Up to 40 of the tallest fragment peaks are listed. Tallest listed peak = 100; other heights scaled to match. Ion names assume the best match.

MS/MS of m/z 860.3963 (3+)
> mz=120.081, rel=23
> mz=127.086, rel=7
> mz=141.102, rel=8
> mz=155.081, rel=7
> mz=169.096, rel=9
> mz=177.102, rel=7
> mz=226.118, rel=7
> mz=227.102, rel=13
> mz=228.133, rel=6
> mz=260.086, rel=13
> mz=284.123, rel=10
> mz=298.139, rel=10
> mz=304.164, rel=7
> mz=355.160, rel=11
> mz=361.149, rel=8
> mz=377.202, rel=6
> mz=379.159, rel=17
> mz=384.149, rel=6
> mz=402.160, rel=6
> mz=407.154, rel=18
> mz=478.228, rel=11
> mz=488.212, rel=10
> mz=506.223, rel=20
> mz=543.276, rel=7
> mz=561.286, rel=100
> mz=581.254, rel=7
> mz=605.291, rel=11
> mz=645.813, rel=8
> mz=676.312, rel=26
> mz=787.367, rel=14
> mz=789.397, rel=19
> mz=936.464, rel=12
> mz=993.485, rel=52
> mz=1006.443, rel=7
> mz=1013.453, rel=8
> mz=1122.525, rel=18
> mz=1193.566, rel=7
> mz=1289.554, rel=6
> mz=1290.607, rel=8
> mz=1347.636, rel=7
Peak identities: 377.202: y3 +TEK, 561.286: y5 +PS, 676.312: y6 +D, 789.397: y7 +I, 936.464: y8 +F, 993.485: y9 +G, 1122.525: y10 +E, 1193.566: y11 +A, 1290.607: y12 +P, 645.813: y12++, 1347.636: y13 +G, 787.367: y15++ +PE, 260.086: b3 +SDG, 407.154: b4 +F, 506.223: b5 +V, 605.291: b6 +V, 1006.443: b10, 1289.554: b13 +PEG, 543.276: y5-H2O, 488.212: b5-H2O, 379.159: a4, 478.228: a5, 127.086: internal-GP-CO, 141.102: internal-PA-CO, 155.081: internal-GP, 169.096: internal-PA, 226.118: internal-GPA, 227.102: internal-PE, 228.133: internal-VQ, 284.123: internal-PEG, 298.139: internal-PAE, 304.164: internal-GFV, 355.160: internal-EGPA, 402.160: internal-QTGD, 581.254: internal-PEGPAE, 120.081: immonium F
Rank 1: SDGFVVQTGDPEGPAEGFIDPSTEK (99%)
Calculated mass: 2578.1711 Da
Mass error: -1.6 ppm
Share of listed intensity explained: 95%
Backbone bonds with an ion: 15 of 24

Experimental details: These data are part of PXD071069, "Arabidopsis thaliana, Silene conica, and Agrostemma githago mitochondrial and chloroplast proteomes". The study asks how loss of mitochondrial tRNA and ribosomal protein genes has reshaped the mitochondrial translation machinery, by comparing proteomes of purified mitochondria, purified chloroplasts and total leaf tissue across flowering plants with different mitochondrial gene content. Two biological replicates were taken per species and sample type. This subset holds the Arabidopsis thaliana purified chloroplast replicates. Sample conditions: organism: Arabidopsis thaliana; strain: Col-0; material: purified chloroplasts from rosette leaves; time: about 9 weeks after sowing; medium: potting mix, short day (10 h light); extract: PreOmics iST lysis, S-trap tryptic digest. Proteins were proteolysed with trypsin. Instrument used: Q Exactive HF. Fragmentation used: HCD.